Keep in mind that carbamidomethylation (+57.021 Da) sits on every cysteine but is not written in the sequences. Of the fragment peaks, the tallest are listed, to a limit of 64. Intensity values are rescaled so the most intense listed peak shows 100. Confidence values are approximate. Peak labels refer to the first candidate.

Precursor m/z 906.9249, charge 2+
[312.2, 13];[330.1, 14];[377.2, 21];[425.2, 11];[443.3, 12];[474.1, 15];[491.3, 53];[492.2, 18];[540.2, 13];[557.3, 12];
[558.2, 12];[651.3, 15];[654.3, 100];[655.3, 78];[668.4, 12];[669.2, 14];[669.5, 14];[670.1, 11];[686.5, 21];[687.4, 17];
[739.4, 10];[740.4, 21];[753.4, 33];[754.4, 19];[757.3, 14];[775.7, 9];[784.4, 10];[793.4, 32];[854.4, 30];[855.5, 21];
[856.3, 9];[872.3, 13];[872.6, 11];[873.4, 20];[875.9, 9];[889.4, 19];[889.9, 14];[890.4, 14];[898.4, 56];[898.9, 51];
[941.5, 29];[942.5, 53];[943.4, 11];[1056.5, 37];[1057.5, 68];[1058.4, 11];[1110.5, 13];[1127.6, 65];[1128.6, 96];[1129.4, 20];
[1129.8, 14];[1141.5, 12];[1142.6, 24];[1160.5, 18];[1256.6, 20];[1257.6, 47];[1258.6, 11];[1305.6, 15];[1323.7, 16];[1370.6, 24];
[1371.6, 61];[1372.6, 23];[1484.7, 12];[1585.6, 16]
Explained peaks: 654.3 (y5), 1127.6 (y10), 491.3 (y4), 1056.5 (y9), 753.4 (y6), 854.4 (y7), 941.5 (y8), 1142.6 (b11-17), 1370.6 (y12), 855.5 (y7 13C), 686.5 (b6), 377.2 (y3), 740.4 (b7-17), 1256.6 (y11), 754.4 (y6 13C), 492.2 (y4 13C), 474.1 (y4-17), 1305.6 (b12-17), 330.1 (b3), 757.3 (b7), 872.3 (b8), 312.2 (b3-18), 1110.5 (y10-17), 668.4 (b6-18), 557.3 (b5), 1141.5 (b11-18), 443.3 (b4), 425.2 (b4-18), 739.4 (b7-18)
Candidates:
  VETLNEADSTVYNTEK	very strong, 99%
Formula: C76H121N19O32; Monoisotopic mass: 1811.8425 Da; Share of listed intensity explained: 44%; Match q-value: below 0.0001; From protein: Uncharacterized protein (AB1Y20_008912, A0AB34K312); Location: 566-581; Precursor neutral mass: 1811.835 Da; Residues the ladder does not order: V1-T3, T14-K16

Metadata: Origin (species): Prymnesium parvum. The proteins had been digested by trypsin. The peptide ions were fragmented by CID; the mass spectrometer was Orbitrap Fusion. The fragment scans are low resolution (about ±0.5 m/z).